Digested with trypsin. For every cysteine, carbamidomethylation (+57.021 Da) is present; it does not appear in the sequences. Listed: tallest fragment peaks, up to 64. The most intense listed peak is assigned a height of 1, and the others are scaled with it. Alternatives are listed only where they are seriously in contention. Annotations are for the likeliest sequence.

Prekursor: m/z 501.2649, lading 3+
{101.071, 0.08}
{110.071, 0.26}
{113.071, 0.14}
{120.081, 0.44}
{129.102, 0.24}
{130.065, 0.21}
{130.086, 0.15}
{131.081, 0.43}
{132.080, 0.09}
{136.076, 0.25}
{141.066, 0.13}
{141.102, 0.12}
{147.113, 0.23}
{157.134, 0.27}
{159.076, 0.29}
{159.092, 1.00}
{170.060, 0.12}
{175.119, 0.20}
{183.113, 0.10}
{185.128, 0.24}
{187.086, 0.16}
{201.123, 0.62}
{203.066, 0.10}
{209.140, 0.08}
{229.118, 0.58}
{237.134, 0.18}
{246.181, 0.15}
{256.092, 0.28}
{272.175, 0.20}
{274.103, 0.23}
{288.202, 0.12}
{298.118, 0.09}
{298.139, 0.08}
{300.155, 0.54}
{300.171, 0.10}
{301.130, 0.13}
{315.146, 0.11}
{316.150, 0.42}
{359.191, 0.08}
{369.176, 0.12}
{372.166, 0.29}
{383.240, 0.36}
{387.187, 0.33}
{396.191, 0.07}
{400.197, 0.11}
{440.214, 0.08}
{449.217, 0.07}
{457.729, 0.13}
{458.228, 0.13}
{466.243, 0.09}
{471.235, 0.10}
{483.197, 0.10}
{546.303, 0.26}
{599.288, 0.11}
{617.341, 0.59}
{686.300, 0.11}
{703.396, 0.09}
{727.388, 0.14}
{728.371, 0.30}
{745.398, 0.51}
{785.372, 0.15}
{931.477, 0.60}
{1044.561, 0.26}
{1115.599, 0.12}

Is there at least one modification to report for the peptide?
No reportable modification.

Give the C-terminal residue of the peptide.
Lysine, symbol K.

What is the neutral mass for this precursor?
Computed: 1500.773 Da. Method: (m/z − 1.00728) × 3.

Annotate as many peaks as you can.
{"101.071": "imm(Q)", "110.071": "imm(H)", "129.102": "y(1)-H2O+", "130.086": "y(1)-NH3+", "131.081": "a(2)+", "136.076": "imm(Y)", "141.066": "b(2)-H2O+", "147.113": "y(1)+", "157.134": "int(LA-CO)", "159.076": "b(2)+", "159.092": "imm(W)", "185.128": "int(LA)", "201.123": "int(DL-CO)", "203.066": "int(SD)", "209.140": "int(HV-CO)", "229.118": "int(DL)", "237.134": "int(HV)", "246.181": "y(2)+", "256.092": "b(3)-H2O+", "272.175": "int(LW-CO)", "274.103": "b(3)+", "298.139": "int(SDL-H2O)", "300.155": "int(DLA)", "300.171": "int(LW)", "301.130": "int(YH)", "315.146": "int(WQ)", "316.150": "int(SDL)", "359.191": "a(4)+", "369.176": "b(4)-H2O+", "372.166": "int(AYH)", "383.240": "y(3)+", "387.187": "b(4)+", "400.197": "int(YHV)", "440.214": "b(5)-H2O+", "457.729": "y(7)-NH3++", "458.228": "b(5)+", "466.243": "y(7)++", "471.235": "int(AYHV)", "546.303": "y(4)+", "617.341": "y(5)+", "728.371": "y(6)-NH3+", "745.398": "y(6)+", "931.477": "y(7)+", "1044.561": "y(8)+", "1115.599": "y(9)+"}

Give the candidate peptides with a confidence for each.
ASDLALWQAYHVK
How sure: 0.99

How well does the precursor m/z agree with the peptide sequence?
Calculation gives m/z 501.2648, hence an error of +0.2 ppm.

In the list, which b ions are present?
b2, b3, b4 and b5.

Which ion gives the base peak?
The peak at m/z 159.092 is the ion imm(W), which here means the immonium ion of tryptophan.